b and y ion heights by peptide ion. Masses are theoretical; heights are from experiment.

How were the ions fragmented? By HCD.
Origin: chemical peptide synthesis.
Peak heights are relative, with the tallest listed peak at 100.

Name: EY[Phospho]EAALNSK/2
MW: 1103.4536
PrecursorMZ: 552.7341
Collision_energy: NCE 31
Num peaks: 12
147.113 21 y1
234.145 60 y2
348.188 97 y3
373.080 18 b2
461.272 94 y4
502.122 8 b3
532.309 100 y5
573.159 5 b4
603.346 82 y6
644.196 5 b5
732.389 50 y7
975.418 10 y8

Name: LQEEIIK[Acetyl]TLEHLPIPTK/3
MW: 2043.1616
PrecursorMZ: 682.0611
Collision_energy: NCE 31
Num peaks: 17
147.113 19 y1
242.150 58 b2
345.213 99 y3
371.193 7 b3
555.350 28 y5
574.837 6 y10^2+
659.890 35 y11^2+
716.432 47 y12^2+
772.974 20 y13^2+
805.493 18 y7
837.495 23 y14^2+
902.017 100 y15^2+
934.536 8 y8
966.046 7 y16^2+
1047.620 9 y9
1148.667 30 y10
1318.773 24 y11

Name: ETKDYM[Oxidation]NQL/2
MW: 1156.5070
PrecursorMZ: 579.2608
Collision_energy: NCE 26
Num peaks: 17
132.102 60 y1
231.098 35 b2
260.160 48 y2
359.193 8 b3
374.203 55 y3
392.663 8 b6^2+
449.684 100 b7^2+
474.219 22 b4
513.714 100 b8^2+
521.239 62 y4
637.283 32 b5
684.302 22 y5
784.318 100 b6
799.329 15 y6
898.361 95 b7
927.424 73 y7
1026.420 45 b8

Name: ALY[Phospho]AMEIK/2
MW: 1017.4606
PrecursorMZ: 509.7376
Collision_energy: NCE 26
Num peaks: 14
147.113 13 y1
185.128 23 b2
260.197 20 y2
389.239 7 y3
428.158 16 b3
474.219 43 y7^2+
499.195 9 b4
520.280 6 y4
591.317 18 y5
630.236 4 b5
759.278 8 b6
834.347 100 y6
872.362 1 b7
947.431 7 y7